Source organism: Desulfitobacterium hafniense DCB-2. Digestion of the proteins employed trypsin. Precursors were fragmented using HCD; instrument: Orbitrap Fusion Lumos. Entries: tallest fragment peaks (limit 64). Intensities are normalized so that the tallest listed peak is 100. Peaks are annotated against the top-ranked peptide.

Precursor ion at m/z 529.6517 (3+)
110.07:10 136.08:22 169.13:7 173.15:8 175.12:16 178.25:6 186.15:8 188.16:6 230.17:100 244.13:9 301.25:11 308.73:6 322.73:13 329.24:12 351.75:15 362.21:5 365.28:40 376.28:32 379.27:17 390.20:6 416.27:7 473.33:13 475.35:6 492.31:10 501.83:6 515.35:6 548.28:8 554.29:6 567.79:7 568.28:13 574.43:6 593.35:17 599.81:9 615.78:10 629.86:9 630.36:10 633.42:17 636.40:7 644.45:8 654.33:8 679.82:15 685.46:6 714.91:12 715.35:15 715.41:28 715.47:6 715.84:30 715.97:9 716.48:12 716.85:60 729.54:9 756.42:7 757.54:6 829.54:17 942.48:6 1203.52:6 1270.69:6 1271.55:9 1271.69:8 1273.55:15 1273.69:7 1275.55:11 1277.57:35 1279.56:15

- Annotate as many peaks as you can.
  y1 +R 175.12, y4^2 +GLK(tmt) 351.75, y8^2 629.86, b1 +(tmt)-V 329.24, b2 +Y 492.31, b3 +T 593.35, b4 +Y 756.42, b6 +EG 942.48, y2-17 515.35, y4-17 685.46, a1 301.25, immonium Y 136.08, whole tag 230.17, y8^2 13C 630.36

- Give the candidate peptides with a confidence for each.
  1. (tmt)-VYTYEGLK(tmt)R, 0.99

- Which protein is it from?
  Large ribosomal subunit assembly factor BipA (bipA, B8FWE0), residues 255 to 263.

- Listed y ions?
  y1, y4 and y8.

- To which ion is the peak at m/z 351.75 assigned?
  m/z 351.75 is due to y4^2, that is, the last 4 residues (GLKR), charge 2+.

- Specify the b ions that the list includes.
  b1, b2, b3, b4 and b6.